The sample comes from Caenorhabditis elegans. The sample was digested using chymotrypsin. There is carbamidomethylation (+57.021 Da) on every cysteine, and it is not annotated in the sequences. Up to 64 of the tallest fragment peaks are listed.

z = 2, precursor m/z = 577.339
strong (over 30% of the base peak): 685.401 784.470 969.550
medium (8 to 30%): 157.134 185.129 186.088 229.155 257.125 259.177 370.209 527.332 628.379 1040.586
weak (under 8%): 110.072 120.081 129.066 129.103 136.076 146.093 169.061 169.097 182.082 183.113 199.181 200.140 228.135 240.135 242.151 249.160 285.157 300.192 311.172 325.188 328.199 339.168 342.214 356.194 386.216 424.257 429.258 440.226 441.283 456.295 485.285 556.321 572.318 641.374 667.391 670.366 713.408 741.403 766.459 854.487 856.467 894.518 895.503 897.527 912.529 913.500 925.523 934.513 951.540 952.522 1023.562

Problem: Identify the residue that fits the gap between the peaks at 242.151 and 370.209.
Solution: Here the gap is 128.058, a match for glutamine (Q) with its residue mass of 128.059.

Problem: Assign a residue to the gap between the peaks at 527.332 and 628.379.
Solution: The peaks are 101.047 apart, matching threonine (T) with residue mass 101.048.

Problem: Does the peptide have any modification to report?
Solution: The answer is no.

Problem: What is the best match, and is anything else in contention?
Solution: IAGQVGTARAPL (0.99)

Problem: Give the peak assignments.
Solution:
m/z 129.066: int. AG
m/z 157.134: a2
m/z 169.097: int. AP
m/z 185.129: b2
m/z 186.088: int. GQ
m/z 200.140: int. QV-CO
m/z 228.135: int. QV
m/z 229.155: y2
m/z 242.151: b3
m/z 257.125: int. AGQ
m/z 285.157: int. GQV
m/z 300.192: y3
m/z 342.214: a4
m/z 356.194: int. AGQV
m/z 370.209: b4
m/z 386.216: int. GTAR
m/z 456.295: y4
m/z 527.332: y5
m/z 628.379: y6
m/z 667.391: y7-H2O
m/z 685.401: y7
m/z 766.459: y8-H2O
m/z 784.470: y8
m/z 854.487: b9
m/z 894.518: y9-H2O
m/z 895.503: y9-NH3
m/z 897.527: a10
m/z 912.529: y9
m/z 925.523: b10
m/z 951.540: y10-H2O
m/z 952.522: y10-NH3
m/z 969.550: y10
m/z 1023.562: y11-NH3
m/z 1040.586: y11